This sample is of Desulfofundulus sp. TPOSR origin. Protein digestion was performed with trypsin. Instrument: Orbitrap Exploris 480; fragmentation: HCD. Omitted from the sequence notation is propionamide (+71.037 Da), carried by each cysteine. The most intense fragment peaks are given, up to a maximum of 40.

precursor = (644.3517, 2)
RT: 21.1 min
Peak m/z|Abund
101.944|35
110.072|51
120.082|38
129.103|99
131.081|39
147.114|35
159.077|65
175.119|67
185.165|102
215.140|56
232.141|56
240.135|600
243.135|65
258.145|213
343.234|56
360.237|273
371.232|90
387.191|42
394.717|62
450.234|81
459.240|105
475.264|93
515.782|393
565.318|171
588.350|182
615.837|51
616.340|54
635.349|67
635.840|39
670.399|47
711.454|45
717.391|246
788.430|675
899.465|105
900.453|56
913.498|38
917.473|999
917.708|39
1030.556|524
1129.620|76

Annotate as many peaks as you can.
175.12	y(1)
232.14	y(2)
360.24	y(3)
475.26	y(4)
588.35	y(5)
717.39	y(6)
788.43	y(7)
394.72	y(7)(2+)
917.47	y(8)
459.24	y(8)(2+)
1030.56	y(9)
515.78	y(9)(2+)
1129.62	y(10)
565.32	y(10)(2+)
615.84	y(11)(2+)
159.08	b(2)
258.15	b(3)
371.23	b(4)
899.47	y(8)-H2O
900.45	y(8)-NH3
450.23	y(8)-H2O(2+)
240.14	b(3)-H2O
131.08	a(2)
343.23	a(4)
635.35	prec-H2O(2+)
635.84	prec-NH3(2+)
215.14	int IE-CO
243.14	int IE
616.34	y(11)(2+) isotope

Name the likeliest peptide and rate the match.
1. GTVIEAELDKGR (very high)